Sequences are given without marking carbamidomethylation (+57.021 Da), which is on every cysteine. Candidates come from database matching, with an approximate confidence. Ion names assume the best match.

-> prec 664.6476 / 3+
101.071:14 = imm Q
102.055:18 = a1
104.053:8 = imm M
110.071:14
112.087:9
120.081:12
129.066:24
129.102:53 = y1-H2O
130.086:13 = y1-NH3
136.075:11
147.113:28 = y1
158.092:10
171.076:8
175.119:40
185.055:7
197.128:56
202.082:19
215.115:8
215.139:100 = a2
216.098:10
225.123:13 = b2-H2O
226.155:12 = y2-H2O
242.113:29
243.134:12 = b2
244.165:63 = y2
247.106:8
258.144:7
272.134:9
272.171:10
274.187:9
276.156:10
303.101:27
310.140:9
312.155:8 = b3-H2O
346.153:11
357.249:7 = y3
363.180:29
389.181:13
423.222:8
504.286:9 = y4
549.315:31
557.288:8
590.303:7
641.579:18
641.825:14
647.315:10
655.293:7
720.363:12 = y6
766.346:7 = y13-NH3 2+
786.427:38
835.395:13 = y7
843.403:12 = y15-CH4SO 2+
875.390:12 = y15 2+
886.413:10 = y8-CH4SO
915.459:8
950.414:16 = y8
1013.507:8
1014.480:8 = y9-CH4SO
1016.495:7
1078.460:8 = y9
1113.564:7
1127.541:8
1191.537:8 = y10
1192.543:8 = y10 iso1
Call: EISNNDKLQDDSEM[Oxidation]LPK (very high)
Modifications: oxidation on M14; Monoisotopic mass: 1990.9154 Da; Share of listed intensity explained: 45%; Bonds covered: 10 of 16; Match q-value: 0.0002; Taxon: Homo sapiens; Order not fixed by the main ion series: E1-I2, S3-K7, S12-E13

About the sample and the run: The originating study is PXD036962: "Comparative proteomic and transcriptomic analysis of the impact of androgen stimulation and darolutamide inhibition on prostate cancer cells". The sample derives from Homo sapiens. Sample conditions: strain: VCaP; material: prostate cancer cell line. Proteins were subjected to digestion with trypsin. Fragment spectra were generated by HCD and measured on Q Exactive Plus.